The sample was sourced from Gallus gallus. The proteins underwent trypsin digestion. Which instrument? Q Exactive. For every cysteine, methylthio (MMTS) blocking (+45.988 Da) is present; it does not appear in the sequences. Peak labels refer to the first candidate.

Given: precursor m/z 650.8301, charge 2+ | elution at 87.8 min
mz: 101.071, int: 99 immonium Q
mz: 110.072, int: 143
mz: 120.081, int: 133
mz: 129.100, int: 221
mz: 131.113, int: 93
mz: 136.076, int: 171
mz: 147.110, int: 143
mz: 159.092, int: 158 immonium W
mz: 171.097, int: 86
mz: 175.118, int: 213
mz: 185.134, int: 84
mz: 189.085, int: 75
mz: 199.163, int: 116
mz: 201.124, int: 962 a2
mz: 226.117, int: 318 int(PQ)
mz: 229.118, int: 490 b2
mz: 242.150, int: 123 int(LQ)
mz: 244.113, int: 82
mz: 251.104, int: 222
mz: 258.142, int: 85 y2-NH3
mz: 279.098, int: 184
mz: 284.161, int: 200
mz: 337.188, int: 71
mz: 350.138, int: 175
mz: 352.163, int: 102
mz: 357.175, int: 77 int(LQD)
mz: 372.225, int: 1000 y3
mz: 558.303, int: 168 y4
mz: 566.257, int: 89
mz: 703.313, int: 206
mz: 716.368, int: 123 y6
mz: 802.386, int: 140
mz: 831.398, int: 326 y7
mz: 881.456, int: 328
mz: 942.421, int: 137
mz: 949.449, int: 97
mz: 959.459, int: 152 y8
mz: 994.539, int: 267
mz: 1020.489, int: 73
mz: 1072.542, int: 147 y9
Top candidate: DILQDSAWPQK
Confidence: almost certain
Modified residues: none
Intensity explained: 52%
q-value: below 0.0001
Residues whose order the peaks leave open: D1-I2, S6-A7, P9-K11